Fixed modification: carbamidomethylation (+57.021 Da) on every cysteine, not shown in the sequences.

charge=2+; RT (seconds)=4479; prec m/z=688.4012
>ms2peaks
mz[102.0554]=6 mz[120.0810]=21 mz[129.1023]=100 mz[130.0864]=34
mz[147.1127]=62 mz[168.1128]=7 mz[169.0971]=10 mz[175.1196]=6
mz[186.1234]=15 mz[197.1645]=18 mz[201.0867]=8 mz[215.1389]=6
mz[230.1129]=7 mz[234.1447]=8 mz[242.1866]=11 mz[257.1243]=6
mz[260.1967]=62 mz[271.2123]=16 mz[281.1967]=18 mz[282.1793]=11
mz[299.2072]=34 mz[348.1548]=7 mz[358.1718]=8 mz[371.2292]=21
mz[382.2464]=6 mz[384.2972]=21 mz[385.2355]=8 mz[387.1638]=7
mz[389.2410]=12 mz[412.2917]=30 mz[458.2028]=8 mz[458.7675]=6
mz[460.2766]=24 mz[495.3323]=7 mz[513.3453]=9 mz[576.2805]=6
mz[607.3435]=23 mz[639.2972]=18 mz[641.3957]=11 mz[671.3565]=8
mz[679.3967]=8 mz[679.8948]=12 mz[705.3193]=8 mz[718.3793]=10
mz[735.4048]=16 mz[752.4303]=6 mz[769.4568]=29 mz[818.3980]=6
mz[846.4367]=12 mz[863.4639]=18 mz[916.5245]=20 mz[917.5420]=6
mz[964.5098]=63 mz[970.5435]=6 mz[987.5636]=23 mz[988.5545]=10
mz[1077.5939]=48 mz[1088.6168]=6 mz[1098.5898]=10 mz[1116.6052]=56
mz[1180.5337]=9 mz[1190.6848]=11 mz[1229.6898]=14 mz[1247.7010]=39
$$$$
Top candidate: KGILTQQFAELK [99%]
Modifications: none
Calculated monoisotopic mass: 1374.7871 Da
Intensity explained: 89%
Cleavages seen: 11 of 11
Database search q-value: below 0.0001
Species: Helicobacter cinaedi
Stretches of unproven order: none
Ion assignments: 102.0554 is immonium E, 120.0810 is immonium F, 129.1023 is y_1-H2O, 130.0864 is y_1-NH3, 147.1127 is y_1, 168.1128 is b_2-H2O, 169.0971 is b_2-NH3, 186.1234 is b_2, 201.0867 is int(AE), 215.1389 is int(LT), 230.1129 is int(TQ), 242.1866 is y_2-H2O, 257.1243 is int(QQ), 260.1967 is y_2, 271.2123 is a_3, 281.1967 is b_3-H2O, 282.1793 is b_3-NH3, 299.2072 is b_3, 348.1548 is int(FAE), 358.1718 is int(TQQ), 371.2292 is y_3-H2O, 384.2972 is a_4, 385.2355 is b_7(2+), 389.2410 is y_3, 412.2917 is b_4, 458.7675 is b_8(2+), 460.2766 is y_4, 495.3323 is b_5-H2O, 607.3435 is y_5, 641.3957 is b_6, 679.3967 is prec-H2O(2+), 679.8948 is prec-H2O(2+) M+1, 718.3793 is y_6-NH3, 735.4048 is y_6, 752.4303 is b_7-NH3, 769.4568 is b_7, 846.4367 is y_7-NH3, 863.4639 is y_7, 916.5245 is b_8, 964.5098 is y_8, 970.5435 is b_9-NH3, 987.5636 is b_9, 1077.5939 is y_9, 1088.6168 is a_10, 1098.5898 is b_10-H2O, 1116.6052 is b_10, 1190.6848 is y_10, 1229.6898 is b_11, 1247.7010 is y_11

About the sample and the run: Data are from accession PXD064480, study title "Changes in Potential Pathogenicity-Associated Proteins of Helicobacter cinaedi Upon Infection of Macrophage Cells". The biological material was derived from Helicobacter cinaedi CCUG 18818 = ATCC BAA-847. Recorded for this sample: strain: ATCC BAA-847. Protein digestion was performed with trypsin. The experiment used Q Exactive HF as its mass spectrometer.